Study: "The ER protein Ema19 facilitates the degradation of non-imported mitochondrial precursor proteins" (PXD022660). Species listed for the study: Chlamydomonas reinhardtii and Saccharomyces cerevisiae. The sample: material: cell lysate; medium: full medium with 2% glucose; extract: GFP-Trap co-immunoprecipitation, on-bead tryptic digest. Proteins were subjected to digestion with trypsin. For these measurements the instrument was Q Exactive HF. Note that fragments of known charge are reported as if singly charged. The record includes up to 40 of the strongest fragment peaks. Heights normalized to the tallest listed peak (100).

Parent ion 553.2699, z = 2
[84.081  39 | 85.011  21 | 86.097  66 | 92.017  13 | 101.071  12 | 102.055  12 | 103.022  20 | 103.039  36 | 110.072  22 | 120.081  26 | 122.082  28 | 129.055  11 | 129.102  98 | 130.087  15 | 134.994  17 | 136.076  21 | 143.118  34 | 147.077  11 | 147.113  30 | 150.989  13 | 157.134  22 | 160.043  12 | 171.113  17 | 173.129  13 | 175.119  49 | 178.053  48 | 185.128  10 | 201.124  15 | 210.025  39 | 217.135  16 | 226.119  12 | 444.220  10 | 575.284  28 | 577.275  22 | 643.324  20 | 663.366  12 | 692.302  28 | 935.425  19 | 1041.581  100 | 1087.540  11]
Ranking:
  GLDKDELC(+57.02)R (prob. 99%)
Calculated monoisotopic mass: 1104.5234 Da; Intensity explained: 27%; Bonds covered: 4 of 8; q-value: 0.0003; From protein: NAD-specific glutamate dehydrogenase (GDH2, P33327); Order not shown by the fragments: G1-L2, D3-K4, E6-C8
Peak annotations: 175.119 y1, 577.275 y4, 692.302 y5, 935.425 y7, 171.113 b2, 143.118 a2, 84.081 K-NH3 immonium, 86.097 L/I immonium, 102.055 E immonium